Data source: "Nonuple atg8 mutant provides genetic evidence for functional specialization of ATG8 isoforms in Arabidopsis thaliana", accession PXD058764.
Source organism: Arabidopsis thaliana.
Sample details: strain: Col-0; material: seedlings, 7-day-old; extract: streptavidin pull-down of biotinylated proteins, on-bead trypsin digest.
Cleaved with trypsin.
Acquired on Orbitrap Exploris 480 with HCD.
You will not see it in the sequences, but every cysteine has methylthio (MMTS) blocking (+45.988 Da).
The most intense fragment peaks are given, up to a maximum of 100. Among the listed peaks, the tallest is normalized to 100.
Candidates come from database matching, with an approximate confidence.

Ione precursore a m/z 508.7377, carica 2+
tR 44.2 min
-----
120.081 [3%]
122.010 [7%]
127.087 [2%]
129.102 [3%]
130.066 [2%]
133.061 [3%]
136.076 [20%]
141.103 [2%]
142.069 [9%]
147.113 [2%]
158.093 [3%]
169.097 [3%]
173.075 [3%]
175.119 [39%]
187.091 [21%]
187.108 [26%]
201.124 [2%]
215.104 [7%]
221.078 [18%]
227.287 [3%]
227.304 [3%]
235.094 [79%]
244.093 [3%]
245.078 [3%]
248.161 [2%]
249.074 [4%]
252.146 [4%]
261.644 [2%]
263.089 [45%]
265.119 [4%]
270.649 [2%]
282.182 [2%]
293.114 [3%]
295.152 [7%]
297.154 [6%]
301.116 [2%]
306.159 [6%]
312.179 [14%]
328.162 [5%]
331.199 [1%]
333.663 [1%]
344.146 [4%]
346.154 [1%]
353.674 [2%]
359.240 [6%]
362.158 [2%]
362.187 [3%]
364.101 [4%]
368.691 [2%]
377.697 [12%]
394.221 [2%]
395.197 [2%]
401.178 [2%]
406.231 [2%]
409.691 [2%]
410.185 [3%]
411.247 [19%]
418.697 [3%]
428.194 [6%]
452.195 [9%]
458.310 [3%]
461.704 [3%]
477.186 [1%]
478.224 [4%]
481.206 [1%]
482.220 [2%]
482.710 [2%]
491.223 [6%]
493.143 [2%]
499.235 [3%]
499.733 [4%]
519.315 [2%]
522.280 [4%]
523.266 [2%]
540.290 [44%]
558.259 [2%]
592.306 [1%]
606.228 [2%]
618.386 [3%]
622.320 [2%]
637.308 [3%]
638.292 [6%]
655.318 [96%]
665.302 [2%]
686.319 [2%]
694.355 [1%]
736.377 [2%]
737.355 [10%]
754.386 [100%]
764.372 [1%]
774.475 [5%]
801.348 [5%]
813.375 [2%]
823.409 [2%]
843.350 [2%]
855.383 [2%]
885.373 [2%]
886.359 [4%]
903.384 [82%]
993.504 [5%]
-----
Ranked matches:
  LCVDEVHR | 99%
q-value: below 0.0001; Observed mass: 1015.461 Da; Stretches of unproven order: none
Labelled peaks: y1-NH3 at 158.093; y1 at 175.119; internal VD-CO at 187.108; internal VD at 215.104; internal CV-CO at 221.078; a2 at 235.094; b2-H2O at 245.078; internal CV at 249.074; y4-H2O 2+ at 261.644; b2 at 263.089; y4 2+ at 270.649; y2-NH3 at 295.152; y2 at 312.179; y5 2+ at 328.162; b3-H2O at 344.146; b3 at 362.158; internal CVD at 364.101; y6-H2O 2+ at 368.691; y6 2+ at 377.697; y3-NH3 at 394.221; y3 at 411.247; y7 2+ at 452.195; b4 at 477.186; internal DEVH at 481.206; internal CVDE at 493.143; p-H2O 2+ at 499.733; y4-H2O at 522.280; y4-NH3 at 523.266; y4 at 540.290; b5 at 606.228; y5-H2O at 637.308; y5-NH3 at 638.292; y5 at 655.318; y6-H2O at 736.377; y6-NH3 at 737.355; y6 at 754.386; y7-H2O at 885.373; y7-NH3 at 886.359; y7 at 903.384